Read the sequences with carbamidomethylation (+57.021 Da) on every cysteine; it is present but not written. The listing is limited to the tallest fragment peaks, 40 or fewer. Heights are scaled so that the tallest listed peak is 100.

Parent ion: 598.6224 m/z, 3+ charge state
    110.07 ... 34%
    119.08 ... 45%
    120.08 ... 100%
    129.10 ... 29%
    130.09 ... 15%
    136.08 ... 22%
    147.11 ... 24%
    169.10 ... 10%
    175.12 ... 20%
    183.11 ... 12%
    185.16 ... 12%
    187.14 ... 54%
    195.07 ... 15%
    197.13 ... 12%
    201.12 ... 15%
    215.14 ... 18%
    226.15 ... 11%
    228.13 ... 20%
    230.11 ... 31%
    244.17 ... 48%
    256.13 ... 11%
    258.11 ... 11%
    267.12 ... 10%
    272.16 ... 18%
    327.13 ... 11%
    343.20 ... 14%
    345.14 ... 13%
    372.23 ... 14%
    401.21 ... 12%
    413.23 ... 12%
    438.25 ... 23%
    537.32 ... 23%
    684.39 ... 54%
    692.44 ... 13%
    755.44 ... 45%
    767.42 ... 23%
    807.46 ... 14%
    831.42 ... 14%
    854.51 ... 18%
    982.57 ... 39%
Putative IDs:
  TQDTQEFLM(+15.99)FVGHPK (0.99)
PTMs: oxidation on M9; Chemical formula: C80H120N20O25S; Precursor error: -0.0 ppm; Matched intensity: 44%; Order not fixed by the main ion series: T1-Q2, T4-L8, M9-F10, G12-H13
Labelled peaks: 147.11 y1, 244.17 y2, 438.25 y4, 537.32 y5, 831.42 y7, 230.11 b2, 345.14 b3, 129.10 y1-H2O, 130.09 y1-NH3, 226.15 y2-H2O, 767.42 y7-CH4SO, 327.13 b3-H2O, 258.11 internal QE, 110.07 immonium H, 120.08 immonium F

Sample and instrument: The study covers Spodoptera frugiperda and Trichoplusia ni. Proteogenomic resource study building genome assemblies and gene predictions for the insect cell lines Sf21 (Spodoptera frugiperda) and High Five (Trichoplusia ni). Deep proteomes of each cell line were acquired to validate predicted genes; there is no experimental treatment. Sample conditions: strain: Sf21; material: cells; extract: tryptic peptides, high pH reversed-phase prefractionated; method: MaxQuant Andromeda peak list, HCD FTMS. enzyme=trypsin. Multiply charged fragments may be listed at their singly charged m/z, since the data were charge-deconvoluted.